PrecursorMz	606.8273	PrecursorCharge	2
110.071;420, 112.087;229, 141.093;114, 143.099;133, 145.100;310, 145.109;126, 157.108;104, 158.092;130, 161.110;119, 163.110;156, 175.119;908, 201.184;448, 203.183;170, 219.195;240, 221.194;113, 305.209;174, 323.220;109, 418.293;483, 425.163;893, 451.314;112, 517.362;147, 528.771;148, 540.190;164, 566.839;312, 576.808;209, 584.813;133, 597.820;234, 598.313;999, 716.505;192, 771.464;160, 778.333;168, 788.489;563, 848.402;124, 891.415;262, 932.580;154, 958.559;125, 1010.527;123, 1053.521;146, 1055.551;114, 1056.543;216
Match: [iTRAQ8plex]-IVRDTC[Methylthio]R (0.99)
Modifications: an iTRAQ 8-plex tag on the N-terminus and methylthio (MMTS) blocking on C6 | Theoretical neutral mass: 1211.6422 Da | Precursor mass error: -1.7 ppm | Matched intensity: 53% | Cleavages seen: 5 of 6 | Stretches of unproven order: T5-C6
Peak labels: y1 175.12; y3 425.16; y4 540.19; b1 418.29; b2 517.36; b4 788.49; y1-H2O 157.11; y1-NH3 158.09; y6-NH3 778.33; b4-NH3 771.46; parent-H2O 2+ 597.82; parent-NH3 2+ 598.31; immonium R-NH3 112.09; tag ion 305.21

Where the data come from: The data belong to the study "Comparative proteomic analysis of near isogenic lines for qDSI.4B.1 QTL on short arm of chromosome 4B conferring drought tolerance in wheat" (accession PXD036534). The biological material was derived from Triticum aestivum. Experimental condition: strain: near-isogenic line pair qDSI.4B.1-8; material: flag leaf; time: 7 days after anthesis; fraction: 8. enzyme=trypsin. Mass spectrometer used: Q Exactive HF.